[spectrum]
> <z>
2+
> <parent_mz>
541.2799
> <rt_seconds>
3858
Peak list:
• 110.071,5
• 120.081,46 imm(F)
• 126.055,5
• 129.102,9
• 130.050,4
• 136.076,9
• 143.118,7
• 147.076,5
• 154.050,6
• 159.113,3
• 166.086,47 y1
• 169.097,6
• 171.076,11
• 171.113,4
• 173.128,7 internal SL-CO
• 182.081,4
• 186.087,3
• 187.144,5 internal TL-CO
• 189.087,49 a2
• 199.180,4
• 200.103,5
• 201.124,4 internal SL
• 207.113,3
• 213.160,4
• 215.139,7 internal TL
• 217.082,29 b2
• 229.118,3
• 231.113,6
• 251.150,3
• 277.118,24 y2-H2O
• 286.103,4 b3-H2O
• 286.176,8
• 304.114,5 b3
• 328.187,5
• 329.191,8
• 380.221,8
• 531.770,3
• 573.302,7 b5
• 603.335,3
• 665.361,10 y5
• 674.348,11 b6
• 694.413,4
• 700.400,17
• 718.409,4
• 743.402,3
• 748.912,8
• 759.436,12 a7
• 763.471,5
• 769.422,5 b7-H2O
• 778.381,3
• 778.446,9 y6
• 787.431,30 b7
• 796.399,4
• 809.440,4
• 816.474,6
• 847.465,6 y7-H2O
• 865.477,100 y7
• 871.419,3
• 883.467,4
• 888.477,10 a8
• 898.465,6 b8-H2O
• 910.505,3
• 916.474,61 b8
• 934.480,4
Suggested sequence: SESLRTLEF
P(correct): 99%
Mass error: +0.1 ppm; Bond coverage: 7 of 8; Taxon: Homo sapiens; Neutral mass: 1080.545 Da; Residues whose order the peaks leave open: S1-E2

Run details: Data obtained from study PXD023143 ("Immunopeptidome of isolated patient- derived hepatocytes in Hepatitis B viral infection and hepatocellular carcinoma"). The sample is from Homo sapiens. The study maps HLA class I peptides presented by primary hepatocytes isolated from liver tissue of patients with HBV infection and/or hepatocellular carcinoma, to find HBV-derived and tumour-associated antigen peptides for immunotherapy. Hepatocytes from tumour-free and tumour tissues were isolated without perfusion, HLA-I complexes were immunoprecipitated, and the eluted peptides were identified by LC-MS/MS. Sample conditions: extract: HLA-I bound peptides (immunoprecipitation). There was no protease digestion in this experiment. Acquisition details: instrument Orbitrap Fusion Lumos, fragmentation HCD.